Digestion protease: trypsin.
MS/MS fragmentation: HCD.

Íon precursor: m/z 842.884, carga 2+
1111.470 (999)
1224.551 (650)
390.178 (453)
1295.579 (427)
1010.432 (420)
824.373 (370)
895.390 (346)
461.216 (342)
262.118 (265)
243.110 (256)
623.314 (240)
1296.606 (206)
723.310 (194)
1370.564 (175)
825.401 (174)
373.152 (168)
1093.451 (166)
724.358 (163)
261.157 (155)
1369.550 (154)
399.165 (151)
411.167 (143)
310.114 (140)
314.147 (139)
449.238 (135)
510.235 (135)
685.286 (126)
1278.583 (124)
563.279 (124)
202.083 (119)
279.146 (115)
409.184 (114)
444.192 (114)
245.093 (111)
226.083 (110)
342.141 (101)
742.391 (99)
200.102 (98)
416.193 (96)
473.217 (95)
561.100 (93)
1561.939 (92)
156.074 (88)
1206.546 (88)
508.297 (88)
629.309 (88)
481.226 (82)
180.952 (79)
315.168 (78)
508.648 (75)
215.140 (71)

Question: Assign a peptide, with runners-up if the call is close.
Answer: FNQALTDATC[Carbamidomethyl]NSTNK
Conf.: almost certain

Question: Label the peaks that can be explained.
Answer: 200.102 is internal QA; 202.083 is internal NS; 215.140 is internal LT; 243.110 is internal NQ; 245.093 is b2-NH3; 261.157 is y2; 262.118 is b2; 314.147 is internal NQA; 373.152 is b3-NH3; 390.178 is b3; 444.192 is b4-NH3; 449.238 is y4; 461.216 is b4; 563.279 is y5; 723.310 is y6; 895.390 is y8; 1010.432 is y9; 1093.451 is y10-H2O; 1111.470 is y10; 1206.546 is y11-H2O; 1224.551 is y11; 1278.583 is y12-NH3; 1295.579 is y12

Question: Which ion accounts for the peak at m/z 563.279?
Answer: m/z 563.279 corresponds to y5, i.e. the last 5 residues (NSTNK), charge 1+.

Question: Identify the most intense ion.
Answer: The ion observed at m/z 1111.470 is y10. It represents the last 10 residues (TDATCNSTNK), charge 1+.